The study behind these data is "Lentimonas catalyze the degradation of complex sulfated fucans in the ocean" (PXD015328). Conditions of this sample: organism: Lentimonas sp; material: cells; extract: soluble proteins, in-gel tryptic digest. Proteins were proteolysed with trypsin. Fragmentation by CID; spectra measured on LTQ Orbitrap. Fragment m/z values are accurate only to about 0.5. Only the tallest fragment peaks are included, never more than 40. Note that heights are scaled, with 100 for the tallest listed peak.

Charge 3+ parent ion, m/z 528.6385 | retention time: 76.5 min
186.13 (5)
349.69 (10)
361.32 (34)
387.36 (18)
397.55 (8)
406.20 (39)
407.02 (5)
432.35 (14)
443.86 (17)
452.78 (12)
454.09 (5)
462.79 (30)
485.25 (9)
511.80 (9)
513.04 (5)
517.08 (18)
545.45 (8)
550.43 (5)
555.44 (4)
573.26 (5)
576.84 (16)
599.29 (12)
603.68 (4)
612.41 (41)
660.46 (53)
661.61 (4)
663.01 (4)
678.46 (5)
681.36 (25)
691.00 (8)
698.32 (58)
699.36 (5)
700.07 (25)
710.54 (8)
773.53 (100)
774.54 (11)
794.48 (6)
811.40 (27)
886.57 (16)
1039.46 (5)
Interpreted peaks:
186.13: b2
349.69: b7(2+)
361.32: y3
387.36: y7(2+)
406.20: b8(2+)
432.35: y4
443.86: y8(2+)
462.79: b9(2+)
485.25: b5
545.45: y5
550.43: y10(2+)
576.84: b11(2+)
599.29: b6
612.41: b12(2+)
660.46: y6
661.61: y6 iso1
663.01: b13(2+)
681.36: b7-NH3
691.00: y13-H2O(2+)
698.32: b7
699.36: b7 iso1
700.07: y13(2+)
710.54: b14-H2O(2+)
773.53: y7
774.54: y7 iso1
794.48: b8-NH3
811.40: b8
886.57: y8
1039.46: b10
Potential peptides: {"GQN(+0.98)ALNVLLDIATLK": "more likely than not, 80%", "GQ(+0.98)NALNVLLDIATLK": "less likely, 10%"}
Neutral mass: 1582.894 Da